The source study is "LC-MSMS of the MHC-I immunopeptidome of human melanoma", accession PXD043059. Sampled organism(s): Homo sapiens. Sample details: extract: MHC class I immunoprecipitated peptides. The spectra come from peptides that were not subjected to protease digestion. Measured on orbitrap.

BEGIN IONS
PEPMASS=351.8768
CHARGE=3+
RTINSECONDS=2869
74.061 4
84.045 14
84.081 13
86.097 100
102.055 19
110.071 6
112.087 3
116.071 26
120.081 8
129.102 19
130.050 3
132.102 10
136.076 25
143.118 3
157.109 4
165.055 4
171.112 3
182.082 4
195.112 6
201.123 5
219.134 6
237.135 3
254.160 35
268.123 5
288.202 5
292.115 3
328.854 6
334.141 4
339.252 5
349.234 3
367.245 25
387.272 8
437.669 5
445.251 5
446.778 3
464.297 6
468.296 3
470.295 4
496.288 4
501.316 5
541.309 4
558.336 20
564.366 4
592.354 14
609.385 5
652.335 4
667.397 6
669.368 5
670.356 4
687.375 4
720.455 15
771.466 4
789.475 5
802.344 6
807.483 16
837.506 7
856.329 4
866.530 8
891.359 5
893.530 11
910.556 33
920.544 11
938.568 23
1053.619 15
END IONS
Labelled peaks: 84.045 = imm(E-H2O); 86.097 = imm(L/I); 102.055 = imm(E); 112.087 = imm(R-NH3); 132.102 = y1; 237.135 = b2-NH3; 254.160 = b2; 288.202 = y2; 339.252 = a3; 349.234 = b3-H2O; 367.245 = b3; 387.272 = y3; 468.296 = a4; 496.288 = b4; 501.316 = y4; 541.309 = y5-NH3; 558.336 = y5; 669.368 = y6-H2O; 670.356 = y6-NH3; 687.375 = y6; 1053.619 = parent
Putative peptide: RPIEGNVRL, probability 0.99
Modifications: none; Molecular formula: C45H80N16O13; Precursor error: -0.5 ppm; Matched intensity: 45%; Bonds covered: 7 of 8; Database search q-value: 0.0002; From protein: Rho GTPase-activating protein 35 (ARHGAP35, Q9NRY4); Protein's organism: Homo sapiens